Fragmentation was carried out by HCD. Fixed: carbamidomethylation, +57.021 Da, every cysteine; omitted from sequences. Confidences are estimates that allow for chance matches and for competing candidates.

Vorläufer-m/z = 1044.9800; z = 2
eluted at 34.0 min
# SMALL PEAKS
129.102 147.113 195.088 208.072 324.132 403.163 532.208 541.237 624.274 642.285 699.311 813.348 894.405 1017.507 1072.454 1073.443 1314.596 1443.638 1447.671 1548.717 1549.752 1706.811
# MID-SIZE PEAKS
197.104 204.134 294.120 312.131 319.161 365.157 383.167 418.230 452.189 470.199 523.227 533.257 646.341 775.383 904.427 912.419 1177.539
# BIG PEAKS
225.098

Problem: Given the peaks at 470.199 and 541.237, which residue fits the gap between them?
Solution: Measured gap 71.038 versus residue mass 71.037: a match to alanine (A).

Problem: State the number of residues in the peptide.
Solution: 20 residues.

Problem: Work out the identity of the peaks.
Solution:
147.113 y1
204.134 y2
319.161 y3
418.230 y4
533.257 y5
646.341 y6
775.383 y7
904.427 y8
1017.507 y9
1177.539 y10
1447.671 y13
1548.717 y14
225.098 b2
312.131 b3
383.167 b4
470.199 b5
541.237 b6
642.285 b7
699.311 b8
813.348 b9
912.419 b10
1072.454 b11
129.102 y1-H2O
294.120 b3-H2O
365.157 b4-H2O
452.189 b5-H2O
523.227 b6-H2O
624.274 b7-H2O
894.405 b10-H2O
197.104 a2
403.163 int. CIE
532.208 int. CIEE

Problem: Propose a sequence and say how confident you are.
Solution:
#1 SHSASATGNVCIEEIDVDGK | confident, 99%

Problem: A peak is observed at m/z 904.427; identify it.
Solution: What appears at m/z 904.427 is y8, namely the last 8 residues (EEIDVDGK), charge 1+.

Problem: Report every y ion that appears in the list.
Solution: y1, y2, y3, y4, y5, y6, y7, y8, y9, y10, y13 and y14.